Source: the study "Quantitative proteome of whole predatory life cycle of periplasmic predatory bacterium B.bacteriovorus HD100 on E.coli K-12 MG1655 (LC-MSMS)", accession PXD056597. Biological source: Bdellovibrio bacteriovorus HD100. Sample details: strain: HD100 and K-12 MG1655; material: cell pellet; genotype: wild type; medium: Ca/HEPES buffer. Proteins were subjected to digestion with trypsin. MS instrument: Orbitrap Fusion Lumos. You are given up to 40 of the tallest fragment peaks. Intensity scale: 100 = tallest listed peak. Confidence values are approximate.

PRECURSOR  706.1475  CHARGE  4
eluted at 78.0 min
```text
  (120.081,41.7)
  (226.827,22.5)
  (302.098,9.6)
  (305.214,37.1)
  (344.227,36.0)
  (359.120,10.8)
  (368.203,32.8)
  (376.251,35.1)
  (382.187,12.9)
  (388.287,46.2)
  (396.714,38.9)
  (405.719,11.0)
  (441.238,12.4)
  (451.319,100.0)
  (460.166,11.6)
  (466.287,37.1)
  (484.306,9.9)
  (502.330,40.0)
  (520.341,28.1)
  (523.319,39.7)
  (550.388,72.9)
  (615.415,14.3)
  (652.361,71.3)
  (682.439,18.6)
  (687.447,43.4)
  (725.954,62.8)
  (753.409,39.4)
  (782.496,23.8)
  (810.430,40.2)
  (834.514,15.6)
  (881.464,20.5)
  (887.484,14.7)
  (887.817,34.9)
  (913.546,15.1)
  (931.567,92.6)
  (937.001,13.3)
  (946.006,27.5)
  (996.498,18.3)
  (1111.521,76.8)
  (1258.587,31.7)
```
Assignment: (+304.21)-AFETGADDFISK(+304.21)PFHVK(+304.21), 0.99
Calculated mass: 2820.5632 Da
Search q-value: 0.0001
Protein: Two-component response regulator (Bd0233, Q6MR66)
Organism: Bdellovibrio bacteriovorus
Measured neutral mass: 2820.561 Da
Order not fixed by the main ion series: none
Peaks accounted for:
```text
  (120.081,41.7) [imm. F]
  (226.827,22.5) [?]
  (302.098,9.6) [internal ADD]
  (305.214,37.1) [tag ion]
  (344.227,36.0) [y3++]
  (359.120,10.8) [internal GADD]
  (368.203,32.8) [?]
  (376.251,35.1) [b1]
  (382.187,12.9) [internal PFH]
  (388.287,46.2) [?]
  (396.714,38.9) [?]
  (405.719,11.0) [?]
  (441.238,12.4) [?]
  (451.319,100.0) [y1]
  (460.166,11.6) [?]
  (466.287,37.1) [y5++]
  (484.306,9.9) [y7+++]
  (502.330,40.0) [internal SK(+304.21)-H2O]
  (520.341,28.1) [internal SK(+304.21)]
  (523.319,39.7) [b2]
  (550.388,72.9) [y2]
  (615.415,14.3) [?]
  (652.361,71.3) [b3]
  (682.439,18.6) [y6++]
  (687.447,43.4) [y3]
  (725.954,62.8) [y7++]
  (753.409,39.4) [b4]
  (782.496,23.8) [y8++]
  (810.430,40.2) [b5]
  (834.514,15.6) [y4]
  (881.464,20.5) [b6]
  (887.484,14.7) [?]
  (887.817,34.9) [?]
  (913.546,15.1) [y10++]
  (931.567,92.6) [y5]
  (937.001,13.3) [b12-H2O++]
  (946.006,27.5) [b12++]
  (996.498,18.3) [b7]
  (1111.521,76.8) [b8]
  (1258.587,31.7) [b9]
```